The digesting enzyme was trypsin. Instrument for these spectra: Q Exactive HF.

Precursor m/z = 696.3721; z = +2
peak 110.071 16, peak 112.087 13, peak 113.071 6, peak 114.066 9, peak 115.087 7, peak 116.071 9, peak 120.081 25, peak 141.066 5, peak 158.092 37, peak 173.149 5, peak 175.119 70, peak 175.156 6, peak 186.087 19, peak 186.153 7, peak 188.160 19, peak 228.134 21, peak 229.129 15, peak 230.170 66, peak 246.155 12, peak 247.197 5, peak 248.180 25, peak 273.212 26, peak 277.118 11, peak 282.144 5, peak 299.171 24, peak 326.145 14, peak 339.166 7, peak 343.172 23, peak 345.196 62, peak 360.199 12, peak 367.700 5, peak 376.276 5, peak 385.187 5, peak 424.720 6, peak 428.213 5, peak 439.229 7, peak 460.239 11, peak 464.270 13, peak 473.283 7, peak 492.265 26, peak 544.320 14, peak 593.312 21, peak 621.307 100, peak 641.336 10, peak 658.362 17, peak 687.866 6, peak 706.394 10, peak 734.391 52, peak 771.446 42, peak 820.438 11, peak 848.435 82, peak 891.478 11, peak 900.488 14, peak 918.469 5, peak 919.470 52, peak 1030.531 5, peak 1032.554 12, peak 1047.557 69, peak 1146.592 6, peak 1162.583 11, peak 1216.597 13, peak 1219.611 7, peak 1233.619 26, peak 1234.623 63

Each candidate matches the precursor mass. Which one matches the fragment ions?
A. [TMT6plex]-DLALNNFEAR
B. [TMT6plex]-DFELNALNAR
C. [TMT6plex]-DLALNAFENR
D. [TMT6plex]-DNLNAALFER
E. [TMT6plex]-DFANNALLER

B. In terms of matched b and y ions, the counts are 5 for A, 17 for B, 3 for C, 5 for D and 5 for E.

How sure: 99%
Matched peaks: imm(R-NH3) at 112.087, imm(F) at 120.081, y1-NH3 at 158.092, y1 at 175.119, internal NA at 186.087, internal LN at 228.134, y2-NH3 at 229.129, intact tag at 230.170, y2 at 246.155, internal FE at 277.118, internal LNA at 299.171, y3-NH3 at 343.172, b1 at 345.196, y3 at 360.199, internal ELNA at 428.213, a2 at 464.270, y4 at 473.283, b2 at 492.265, y5 at 544.320, a3 at 593.312, b3 at 621.307, y6-NH3 at 641.336, y6 at 658.362, p-NH3++ at 687.866, a4 at 706.394, b4 at 734.391, y7 at 771.446, a5 at 820.438, b5 at 848.435, a6 at 891.478, y8 at 900.488, b6 at 919.470, y9-NH3 at 1030.531, b7 at 1032.554, y9 at 1047.557, b8 at 1146.592